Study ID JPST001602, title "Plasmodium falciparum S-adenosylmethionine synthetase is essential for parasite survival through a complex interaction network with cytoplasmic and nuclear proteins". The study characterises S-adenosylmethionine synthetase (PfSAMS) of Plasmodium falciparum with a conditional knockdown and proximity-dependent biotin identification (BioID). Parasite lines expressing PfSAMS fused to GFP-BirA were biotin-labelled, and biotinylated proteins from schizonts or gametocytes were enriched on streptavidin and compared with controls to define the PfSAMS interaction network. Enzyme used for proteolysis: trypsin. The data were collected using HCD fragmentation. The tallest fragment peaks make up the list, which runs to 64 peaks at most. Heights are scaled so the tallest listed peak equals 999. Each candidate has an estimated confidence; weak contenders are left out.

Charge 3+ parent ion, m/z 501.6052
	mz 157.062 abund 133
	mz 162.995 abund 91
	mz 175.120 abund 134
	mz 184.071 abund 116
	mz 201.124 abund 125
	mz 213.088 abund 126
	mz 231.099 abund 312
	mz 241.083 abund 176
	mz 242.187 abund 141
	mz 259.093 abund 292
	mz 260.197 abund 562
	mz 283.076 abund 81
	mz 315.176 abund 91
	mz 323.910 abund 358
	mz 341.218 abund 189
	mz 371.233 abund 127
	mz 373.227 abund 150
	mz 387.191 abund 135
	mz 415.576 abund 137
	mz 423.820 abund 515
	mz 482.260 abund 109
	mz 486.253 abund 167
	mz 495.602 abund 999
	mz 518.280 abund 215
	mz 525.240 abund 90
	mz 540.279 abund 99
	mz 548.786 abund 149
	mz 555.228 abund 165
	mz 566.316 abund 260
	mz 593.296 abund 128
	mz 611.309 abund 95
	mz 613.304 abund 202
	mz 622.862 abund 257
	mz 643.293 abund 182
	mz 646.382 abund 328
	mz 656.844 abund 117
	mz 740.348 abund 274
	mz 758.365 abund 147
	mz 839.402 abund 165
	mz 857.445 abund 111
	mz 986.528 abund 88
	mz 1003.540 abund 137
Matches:
#1 EEIKEEVKEEIK (very high)
Molecular formula: C65H111N15O25
Theoretical neutral mass: 1501.7876 Da
Precursor mass error: +4.1 ppm
Explained intensity: 68%
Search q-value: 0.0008
Observed mass: 1501.794 Da
Residues the ladder does not order: I11-K12
Interpreted peaks:
p-H2O+++ 495.602
y2 260.197
y5 646.382
a2 231.099
b2 259.093
b6-H2O 740.348
y9++ 566.316
y10++ 622.862
y4 518.280
b10-H2O++ 613.304
b2-H2O 241.083
KEEV internal 486.253
b7-H2O 839.402
y6++ 373.227
b9-H2O++ 548.786
b6 758.365
y2-H2O 242.187
y8 1003.540
y10+++ 415.576
KEE internal 387.191
y3-H2O 371.233
y7-NH3 857.445
b4-H2O 482.260
b5-H2O 611.309
y5-NH3++ 315.176